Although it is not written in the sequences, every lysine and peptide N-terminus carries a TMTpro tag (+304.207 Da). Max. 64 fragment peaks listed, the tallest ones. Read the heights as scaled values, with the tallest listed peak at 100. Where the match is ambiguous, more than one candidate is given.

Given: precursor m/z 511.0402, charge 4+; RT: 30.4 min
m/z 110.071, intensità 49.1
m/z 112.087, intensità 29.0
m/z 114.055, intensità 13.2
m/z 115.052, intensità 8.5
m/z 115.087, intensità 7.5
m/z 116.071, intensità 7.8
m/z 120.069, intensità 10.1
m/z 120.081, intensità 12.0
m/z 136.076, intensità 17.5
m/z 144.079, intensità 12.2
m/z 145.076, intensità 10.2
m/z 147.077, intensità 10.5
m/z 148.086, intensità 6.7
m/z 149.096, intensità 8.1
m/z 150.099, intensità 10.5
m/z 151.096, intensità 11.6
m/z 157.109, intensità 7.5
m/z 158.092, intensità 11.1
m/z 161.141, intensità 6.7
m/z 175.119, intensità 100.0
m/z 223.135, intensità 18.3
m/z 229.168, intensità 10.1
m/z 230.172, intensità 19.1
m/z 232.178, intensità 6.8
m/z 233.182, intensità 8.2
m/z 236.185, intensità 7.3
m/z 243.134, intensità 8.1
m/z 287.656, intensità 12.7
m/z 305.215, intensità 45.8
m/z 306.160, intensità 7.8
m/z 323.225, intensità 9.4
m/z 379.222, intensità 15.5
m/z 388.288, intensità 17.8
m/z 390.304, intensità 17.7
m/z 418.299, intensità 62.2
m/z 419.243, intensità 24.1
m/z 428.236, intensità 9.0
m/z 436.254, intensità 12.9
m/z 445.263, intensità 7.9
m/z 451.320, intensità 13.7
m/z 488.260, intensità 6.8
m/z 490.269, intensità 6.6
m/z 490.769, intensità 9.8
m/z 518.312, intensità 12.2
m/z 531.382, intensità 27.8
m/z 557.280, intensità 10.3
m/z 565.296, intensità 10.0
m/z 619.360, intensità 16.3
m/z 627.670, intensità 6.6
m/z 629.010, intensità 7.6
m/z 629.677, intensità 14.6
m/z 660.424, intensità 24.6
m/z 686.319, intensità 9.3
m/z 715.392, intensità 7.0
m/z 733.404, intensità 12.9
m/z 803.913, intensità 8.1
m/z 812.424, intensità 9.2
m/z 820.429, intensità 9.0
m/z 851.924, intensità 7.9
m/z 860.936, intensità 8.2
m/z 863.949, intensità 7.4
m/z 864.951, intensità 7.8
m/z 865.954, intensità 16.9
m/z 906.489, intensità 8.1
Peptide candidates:
#1 ILEMDKEENRR - 0.99
PTMs: only the fixed ones
Molecular formula: C74[13C]14H151N21[15N]4O27S
Calculated monoisotopic mass: 2040.1283 Da
Bonds covered: 7 of 10
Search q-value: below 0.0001
Protein: RNA demethylase ALKBH5 (ALKBH5, Q6P6C2)
Protein positions: 339-349
Organism: Homo sapiens
Matched peaks: {"immonium R-NH3": 112.09, "y1-H2O": 157.11, "y1-NH3": 158.09, "y1": 175.12, "y3++": 223.14, "y4++": 287.66, "tag ion": 305.22, "y6+++": 379.22, "a1": 390.30, "b1": 418.30, "y3-NH3": 428.24, "y3": 445.26, "b2": 531.38, "y4-NH3": 557.28, "b3": 660.42, "y5-NH3": 686.32, "y10-NH3++": 803.91, "y10++": 812.42, "b5": 906.49}

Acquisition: The sample material stems from Homo sapiens. Experimental condition: strain: LNCaP; material: nuclear lysate. Digestion was done with trypsin. The measurements used Orbitrap Exploris 480 as the mass spectrometer and HCD for fragmentation.